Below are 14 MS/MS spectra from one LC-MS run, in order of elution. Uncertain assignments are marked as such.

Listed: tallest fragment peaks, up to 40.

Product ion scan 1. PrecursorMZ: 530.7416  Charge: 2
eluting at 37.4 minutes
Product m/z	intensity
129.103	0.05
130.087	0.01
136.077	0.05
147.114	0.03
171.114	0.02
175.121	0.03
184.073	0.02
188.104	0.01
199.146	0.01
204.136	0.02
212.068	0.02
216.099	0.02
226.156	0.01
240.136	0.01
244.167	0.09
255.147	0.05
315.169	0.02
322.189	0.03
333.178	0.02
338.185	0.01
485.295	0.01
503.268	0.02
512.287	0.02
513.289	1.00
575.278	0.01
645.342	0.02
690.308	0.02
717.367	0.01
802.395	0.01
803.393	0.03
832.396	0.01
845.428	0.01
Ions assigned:
ion	m/z
y1 +K	147.11
y2 +P	244.17
y4 +C[Carbamidomethyl]V	503.27
y6 +DV	717.37
y7 +N[Deamidated]	832.40
y1-H2O	129.10
y1-NH3	130.09
y2-H2O	226.16
b2-NH3	212.07
Rank 1: NNN[Deamidated]DVC[Carbamidomethyl]VPK
ID confidence: 85%
Not ruled out: none found
Modifications: deamidation on N3 and carbamidomethylation on C6
Calculated monoisotopic mass: 1059.4655 Da

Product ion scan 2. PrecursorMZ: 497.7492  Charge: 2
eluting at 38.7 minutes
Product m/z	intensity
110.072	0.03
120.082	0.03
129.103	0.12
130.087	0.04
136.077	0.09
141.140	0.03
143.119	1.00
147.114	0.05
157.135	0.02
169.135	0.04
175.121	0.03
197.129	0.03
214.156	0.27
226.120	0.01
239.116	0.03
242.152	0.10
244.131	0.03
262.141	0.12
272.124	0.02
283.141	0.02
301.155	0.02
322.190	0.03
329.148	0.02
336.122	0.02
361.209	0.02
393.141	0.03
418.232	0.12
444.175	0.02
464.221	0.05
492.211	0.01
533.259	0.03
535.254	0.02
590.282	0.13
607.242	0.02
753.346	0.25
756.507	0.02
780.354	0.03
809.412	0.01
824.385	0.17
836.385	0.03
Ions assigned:
ion	m/z
y1 +K	147.11
y2 +D	262.14
y3 +V	361.21
y4 +G	418.23
y5 +D	533.26
y6 +G	590.28
y7 +Y	753.35
y8 +A	824.39
b2 +[Carbamidomethyl]-IA	242.15
y1-H2O	129.10
y1-NH3	130.09
y2-H2O	244.13
a1	143.12
a2	214.16
internal DGV	272.12
internal GDGV	329.15
internal YGD	336.12
internal YGDG	393.14
Imm-Y	136.08
Rank 1: [Carbamidomethyl]-IAYGDGVDK
ID confidence: 85%
Not ruled out: none found
Modifications: carbamidomethylation on the N-terminus
Calculated monoisotopic mass: 993.4767 Da

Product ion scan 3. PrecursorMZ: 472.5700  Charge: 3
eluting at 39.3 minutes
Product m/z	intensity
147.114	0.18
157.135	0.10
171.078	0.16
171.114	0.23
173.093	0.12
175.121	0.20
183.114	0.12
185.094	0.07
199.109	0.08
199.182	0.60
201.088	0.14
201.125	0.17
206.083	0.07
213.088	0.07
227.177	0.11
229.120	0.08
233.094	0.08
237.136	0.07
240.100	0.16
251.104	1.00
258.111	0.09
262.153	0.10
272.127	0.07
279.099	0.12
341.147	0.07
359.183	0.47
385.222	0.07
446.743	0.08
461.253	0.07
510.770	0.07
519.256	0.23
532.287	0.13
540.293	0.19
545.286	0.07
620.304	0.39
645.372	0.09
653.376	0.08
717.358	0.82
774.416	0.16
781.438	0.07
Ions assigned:
ion	m/z
y1 +K	147.11
y4 +HQQ	540.29
y5 +I	653.38
y6 +Q	781.44
b2 +DY	279.10
y3-H2O	385.22
y7-NH3++	446.74
y8-H2O++	510.77
a2	251.10
Rank 1: DYVEQQIHQQK
ID confidence: 85%
Not ruled out: none found
Modifications: none
Calculated monoisotopic mass: 1414.6841 Da

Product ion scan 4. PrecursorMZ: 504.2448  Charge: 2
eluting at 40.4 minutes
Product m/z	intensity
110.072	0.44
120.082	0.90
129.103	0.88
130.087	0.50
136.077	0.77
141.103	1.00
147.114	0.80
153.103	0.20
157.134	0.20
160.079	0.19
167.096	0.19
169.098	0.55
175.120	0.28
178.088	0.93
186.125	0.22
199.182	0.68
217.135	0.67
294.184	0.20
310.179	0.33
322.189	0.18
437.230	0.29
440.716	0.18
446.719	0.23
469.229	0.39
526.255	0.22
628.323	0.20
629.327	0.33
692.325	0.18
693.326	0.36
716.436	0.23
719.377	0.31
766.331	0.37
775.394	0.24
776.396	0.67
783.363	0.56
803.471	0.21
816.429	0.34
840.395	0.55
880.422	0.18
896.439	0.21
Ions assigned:
ion	m/z
y1 +K	147.11
y2 +F	294.18
y5 +GM[Oxidation]H[Carbamidomethyl]	692.33
b2 +AP	169.10
y1-H2O	129.10
y1-NH3	130.09
y5-CH4SO	628.32
y6-CH4SO	775.39
a2	141.10
Imm-H	110.07
Imm-F	120.08
Rank 1: APFGM[Oxidation]H[Carbamidomethyl]FK
ID confidence: 60%
Not ruled out: none found

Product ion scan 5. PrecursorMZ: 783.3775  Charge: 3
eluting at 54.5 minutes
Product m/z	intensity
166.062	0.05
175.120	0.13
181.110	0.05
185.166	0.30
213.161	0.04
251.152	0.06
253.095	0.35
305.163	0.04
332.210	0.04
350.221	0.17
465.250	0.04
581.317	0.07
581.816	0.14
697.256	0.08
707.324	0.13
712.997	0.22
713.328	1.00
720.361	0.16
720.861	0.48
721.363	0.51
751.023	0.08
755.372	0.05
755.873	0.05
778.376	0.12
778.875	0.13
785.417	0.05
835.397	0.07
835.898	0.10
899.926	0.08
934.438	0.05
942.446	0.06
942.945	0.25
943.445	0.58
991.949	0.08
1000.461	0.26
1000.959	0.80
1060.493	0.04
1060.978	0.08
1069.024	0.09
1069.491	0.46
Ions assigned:
ion	m/z
y1 +R	175.12
y9++	581.32
y11++ +YD	720.36
y15++	942.45
b2 +VI	213.16
b3 +H	350.22
b4 +D	465.25
y2-NH3	305.16
b3-H2O	332.21
a2	185.17
Rank 1: VIHDSQNN[Deamidated]YDREQQQGLFR
ID confidence: 60%
Not ruled out: VIHDSQN[Deamidated]NYDREQQQGLFR 20%; VIHDSQ[Deamidated]NNYDREQQQGLFR 5%
The site of the modification is ambiguous.

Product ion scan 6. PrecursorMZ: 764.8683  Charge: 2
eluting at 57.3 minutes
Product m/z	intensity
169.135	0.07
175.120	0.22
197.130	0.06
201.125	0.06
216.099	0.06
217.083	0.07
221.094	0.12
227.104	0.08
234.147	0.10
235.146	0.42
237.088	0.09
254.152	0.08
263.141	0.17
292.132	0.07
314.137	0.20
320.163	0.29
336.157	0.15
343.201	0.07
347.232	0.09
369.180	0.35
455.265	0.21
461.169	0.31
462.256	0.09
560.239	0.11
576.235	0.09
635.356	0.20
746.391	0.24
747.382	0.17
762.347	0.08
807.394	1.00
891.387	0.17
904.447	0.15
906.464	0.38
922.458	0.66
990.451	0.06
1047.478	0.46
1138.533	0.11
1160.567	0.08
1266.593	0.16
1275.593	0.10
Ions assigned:
ion	m/z
y2 +SK	234.15
y3 +L	347.23
y4 +D	462.26
y8	922.46
y10 +SE	1138.53
y12 +GA	1266.59
b2 +VY	263.14
b3 +G	320.16
y7-H2O	807.39
y8-H2O	904.45
a2	235.15
internal LS	201.13
internal GAS	216.10
internal SE	217.08
internal YG	221.09
internal EP	227.10
internal YGA	292.13
internal SEP	314.14
internal PP[Oxidation]SYD	576.24
Rank 1: VYGASEPP[Oxidation]SYDLSK
ID confidence: 40%
Not ruled out: VYGASEP[Oxidation]PSYDLSK 35%
The site of the modification is ambiguous.

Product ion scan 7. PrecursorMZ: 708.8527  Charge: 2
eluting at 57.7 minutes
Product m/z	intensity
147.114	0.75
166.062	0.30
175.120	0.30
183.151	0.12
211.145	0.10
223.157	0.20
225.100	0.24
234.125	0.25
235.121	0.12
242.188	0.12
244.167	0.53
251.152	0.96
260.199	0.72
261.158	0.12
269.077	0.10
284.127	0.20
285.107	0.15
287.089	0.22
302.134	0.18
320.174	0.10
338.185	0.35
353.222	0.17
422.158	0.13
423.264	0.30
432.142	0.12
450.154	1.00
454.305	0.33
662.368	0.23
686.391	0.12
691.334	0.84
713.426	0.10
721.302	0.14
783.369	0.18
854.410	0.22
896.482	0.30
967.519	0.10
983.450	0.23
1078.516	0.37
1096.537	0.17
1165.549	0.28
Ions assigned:
ion	m/z
y1 +K	147.11
y2 +N	261.16
y6	721.30
y9 +PFL	1078.52
y10 +S	1165.55
b2 +LH	251.15
b3 +S	338.19
b3-H2O	320.17
a2	223.16
Rank 1: LHSPFLSDEENK isolated at M+1
ID confidence: 80%
Not ruled out: none found

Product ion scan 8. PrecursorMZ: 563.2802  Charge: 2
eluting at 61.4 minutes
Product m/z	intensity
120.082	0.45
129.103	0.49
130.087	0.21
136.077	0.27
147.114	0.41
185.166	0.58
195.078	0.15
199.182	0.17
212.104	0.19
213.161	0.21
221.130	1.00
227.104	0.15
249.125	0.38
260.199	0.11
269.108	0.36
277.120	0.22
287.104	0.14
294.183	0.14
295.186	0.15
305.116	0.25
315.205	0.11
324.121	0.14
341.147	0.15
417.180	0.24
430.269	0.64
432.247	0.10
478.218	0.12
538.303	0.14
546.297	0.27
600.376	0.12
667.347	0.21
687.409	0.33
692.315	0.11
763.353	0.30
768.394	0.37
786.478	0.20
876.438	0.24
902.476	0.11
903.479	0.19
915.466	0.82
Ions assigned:
ion	m/z
y1 +K	147.11
y4 +SDE	478.22
y6 +DV	692.32
y7 +A	763.35
y8 +I	876.44
b2 +TF	249.13
y1-H2O	129.10
y1-NH3	130.09
a2	221.13
Imm-F	120.08
Rank 1: TFIADVSDEK isolated at M+1
ID confidence: 99%
Not ruled out: none found
Modifications: none
Calculated monoisotopic mass: 1123.5397 Da

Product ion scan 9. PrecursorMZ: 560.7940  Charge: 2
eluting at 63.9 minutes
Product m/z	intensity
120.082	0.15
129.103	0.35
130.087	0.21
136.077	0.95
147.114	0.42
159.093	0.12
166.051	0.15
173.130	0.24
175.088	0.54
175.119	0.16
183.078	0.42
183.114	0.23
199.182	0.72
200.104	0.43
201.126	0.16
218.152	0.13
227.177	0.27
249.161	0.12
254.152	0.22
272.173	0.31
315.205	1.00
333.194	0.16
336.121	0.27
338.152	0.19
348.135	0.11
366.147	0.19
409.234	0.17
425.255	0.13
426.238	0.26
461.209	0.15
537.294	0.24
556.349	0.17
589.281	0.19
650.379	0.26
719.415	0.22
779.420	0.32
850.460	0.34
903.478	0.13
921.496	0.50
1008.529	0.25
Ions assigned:
ion	m/z
y1 +K	147.11
y2 +A	218.15
y3 +P	315.21
y5 +LQ	556.35
y6 +Y	719.42
y7 +W[Oxidation]	921.50
b2 +AQ	200.10
y1-H2O	129.10
y1-NH3	130.09
y2-NH3	201.13
y4-H2O	425.26
y4-NH3	426.24
b2-NH3	183.08
internal W[Oxidation]Y-CO	338.15
internal W[Oxidation]Y	366.15
Imm-Y	136.08
Imm-W	159.09
Rank 1: AQW[Oxidation]YLQPAK
ID confidence: 90%
Not ruled out: none found
Modifications: oxidation on W3
Calculated monoisotopic mass: 1119.5713 Da

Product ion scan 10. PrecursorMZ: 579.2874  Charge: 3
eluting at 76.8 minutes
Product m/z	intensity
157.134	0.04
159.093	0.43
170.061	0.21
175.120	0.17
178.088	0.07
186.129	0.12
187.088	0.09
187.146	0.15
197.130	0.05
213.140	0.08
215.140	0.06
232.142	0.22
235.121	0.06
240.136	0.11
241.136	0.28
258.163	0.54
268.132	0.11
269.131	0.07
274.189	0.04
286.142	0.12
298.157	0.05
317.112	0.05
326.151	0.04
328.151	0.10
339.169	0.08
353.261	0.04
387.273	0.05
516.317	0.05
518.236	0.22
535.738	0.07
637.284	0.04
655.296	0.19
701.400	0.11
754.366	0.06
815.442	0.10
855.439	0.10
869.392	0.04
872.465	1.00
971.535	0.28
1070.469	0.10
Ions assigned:
ion	m/z
y1 +R	175.12
y2 +G	232.14
y5 +GND	518.24
y6 +H	655.30
y6++	328.15
y7 +V	754.37
y8 +D	869.39
y10 +SN	1070.47
y10++	535.74
b3 +D[Dehydrated]GL	268.13
b4 +A	339.17
y6-H2O	637.28
a3	240.14
internal SND	317.11
Rank 1: D[Dehydrated]GLALTLSNDVHGNDGR
ID confidence: 55%
Not ruled out: DGLALT[Dehydrated]LSNDVHGNDGR 25%
The site of the modification is ambiguous.

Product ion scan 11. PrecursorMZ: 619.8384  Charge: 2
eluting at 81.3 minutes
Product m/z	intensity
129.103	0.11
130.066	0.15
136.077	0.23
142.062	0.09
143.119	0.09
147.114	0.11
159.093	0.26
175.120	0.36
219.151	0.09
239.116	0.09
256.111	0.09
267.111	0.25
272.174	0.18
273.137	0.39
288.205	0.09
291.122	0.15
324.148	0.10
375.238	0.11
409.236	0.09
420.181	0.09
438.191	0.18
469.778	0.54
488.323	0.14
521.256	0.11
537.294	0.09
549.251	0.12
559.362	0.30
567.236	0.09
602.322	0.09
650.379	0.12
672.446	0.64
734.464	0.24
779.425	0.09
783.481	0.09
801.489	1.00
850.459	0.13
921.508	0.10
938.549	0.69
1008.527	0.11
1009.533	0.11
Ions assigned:
ion	m/z
y1 +R	175.12
y3 +LS	375.24
y4 +I	488.32
y5 +A	559.36
y6 +L	672.45
y7 +E	801.49
y8 +H	938.55
y8++	469.78
b3 +NWH	438.19
b4 +E	567.24
y7-H2O	783.48
b3-H2O	420.18
a2	273.14
internal HE-CO	239.12
internal HE	267.11
internal WH	324.15
Imm-W	159.09
Rank 1: NWHELAILSR
ID confidence: 99%
Not ruled out: none found
Modifications: none
Calculated monoisotopic mass: 1237.6568 Da

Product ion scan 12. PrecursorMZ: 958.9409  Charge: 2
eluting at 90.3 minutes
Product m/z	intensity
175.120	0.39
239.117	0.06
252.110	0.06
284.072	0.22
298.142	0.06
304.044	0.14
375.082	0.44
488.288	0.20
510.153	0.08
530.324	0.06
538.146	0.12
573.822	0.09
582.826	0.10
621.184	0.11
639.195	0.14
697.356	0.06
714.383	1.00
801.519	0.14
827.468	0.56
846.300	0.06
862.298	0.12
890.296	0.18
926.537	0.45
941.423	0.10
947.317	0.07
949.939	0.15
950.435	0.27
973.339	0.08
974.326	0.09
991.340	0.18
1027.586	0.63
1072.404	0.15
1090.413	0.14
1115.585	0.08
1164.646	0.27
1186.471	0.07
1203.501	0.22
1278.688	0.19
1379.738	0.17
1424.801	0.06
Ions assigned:
ion	m/z
y1 +R	175.12
y4 +ALE	488.29
y6 +PE	714.38
y7 +L	827.47
y8 +V	926.54
y9 +T	1027.59
y10 +H	1164.65
y10++	582.83
y11 +N	1278.69
y12 +T	1379.74
b2 +C[Pyro-carbamidomethyl]C[Carbamidomethyl]	304.04
b3 +A	375.08
b4 +Y	538.15
b5 +T	639.20
b7 +NH	890.30
b8 +T	991.34
b9 +V	1090.41
b10 +L	1203.50
y6-NH3	697.36
y10-H2O++	573.82
b5-H2O	621.18
b8-H2O	973.34
b8-NH3	974.33
b9-H2O	1072.40
b10-NH3	1186.47
a4	510.15
a7	862.30
prec-H2O++	949.94
prec-NH3++	950.44
internal HT	239.12
internal NH	252.11
internal PEA	298.14
Rank 1: C[Pyro-carbamidomethyl]C[Carbamidomethyl]AYTNHTVLPEALER
ID confidence: 90%
Not ruled out: none found
Modifications: cyclised carbamidomethylation on C1 and carbamidomethylation on C2
Calculated monoisotopic mass: 1915.8557 Da

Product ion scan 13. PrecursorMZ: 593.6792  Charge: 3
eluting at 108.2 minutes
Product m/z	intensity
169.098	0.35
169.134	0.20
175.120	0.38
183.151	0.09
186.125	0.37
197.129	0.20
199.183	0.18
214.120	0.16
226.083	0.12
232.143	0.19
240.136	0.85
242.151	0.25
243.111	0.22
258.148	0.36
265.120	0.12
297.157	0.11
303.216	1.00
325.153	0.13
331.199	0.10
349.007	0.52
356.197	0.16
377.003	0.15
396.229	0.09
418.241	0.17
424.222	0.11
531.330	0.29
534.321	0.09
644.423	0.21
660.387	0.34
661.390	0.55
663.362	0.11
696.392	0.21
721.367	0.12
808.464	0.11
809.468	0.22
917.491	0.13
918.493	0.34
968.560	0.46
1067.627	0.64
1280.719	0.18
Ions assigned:
ion	m/z
y1 +R	175.12
y2 +K	303.22
y3 +D	418.24
y4 +I	531.33
y5 +I	644.42
y8 +N[Ammonia-loss]NL	968.56
y9 +V	1067.63
y9++	534.32
y11 +NV	1280.72
b3 +GSI	258.15
y12-NH3++	696.39
y14-NH3++	809.47
b3-H2O	240.14
internal NV-CO	186.13
internal NV	214.12
internal IQ	242.15
internal QN	243.11
internal N[Ammonia-loss]NL	325.15
internal IQN	356.20
internal VN[Ammonia-loss]NL	424.22
Rank 1: GSIIQNVVN[Ammonia-loss]NLIIDKR
ID confidence: 35%
Not ruled out: GSIIQNVVNN[Ammonia-loss]LIIDKR 35%
The site of the modification is ambiguous.

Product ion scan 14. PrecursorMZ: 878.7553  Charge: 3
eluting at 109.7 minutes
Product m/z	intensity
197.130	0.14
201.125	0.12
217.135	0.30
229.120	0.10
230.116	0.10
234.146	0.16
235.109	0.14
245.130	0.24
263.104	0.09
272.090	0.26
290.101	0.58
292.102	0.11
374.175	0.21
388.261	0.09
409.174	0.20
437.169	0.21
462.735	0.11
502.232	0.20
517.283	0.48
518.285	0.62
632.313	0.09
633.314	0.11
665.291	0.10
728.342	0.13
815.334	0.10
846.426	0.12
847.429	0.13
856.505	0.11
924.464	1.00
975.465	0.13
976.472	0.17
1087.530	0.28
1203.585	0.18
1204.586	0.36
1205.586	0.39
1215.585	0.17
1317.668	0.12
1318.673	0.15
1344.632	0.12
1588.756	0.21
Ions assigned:
ion	m/z
y5	728.34
y7 +PV	924.46
y7++	462.74
y8 +Y	1087.53
y9 +Q	1215.59
y10 +E	1344.63
y12 +PF	1588.76
b2 +VE	229.12
b7-H2O	815.33
a2	201.13
internal PFE	374.18
internal PFEQ	502.23
Rank 1: VEC[Carbamidomethyl]QTQSVIPFEQYPVNEFYR isolated at M+1
ID confidence: 90%
Not ruled out: none found
Modifications: carbamidomethylation on C3
Calculated monoisotopic mass: 2632.2268 Da

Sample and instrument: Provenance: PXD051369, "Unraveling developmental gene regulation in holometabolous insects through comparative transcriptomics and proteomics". Species of origin: Bombyx mori. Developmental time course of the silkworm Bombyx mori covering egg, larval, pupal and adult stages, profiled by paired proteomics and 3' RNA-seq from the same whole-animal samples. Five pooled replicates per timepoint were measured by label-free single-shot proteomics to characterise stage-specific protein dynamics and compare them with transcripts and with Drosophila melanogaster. The sample: material: whole animal; time: egg, freshly laid (white); stage: egg. The digestion used trypsin. The fragmentation method was HCD, and the measurements were made on Orbitrap Exploris 480.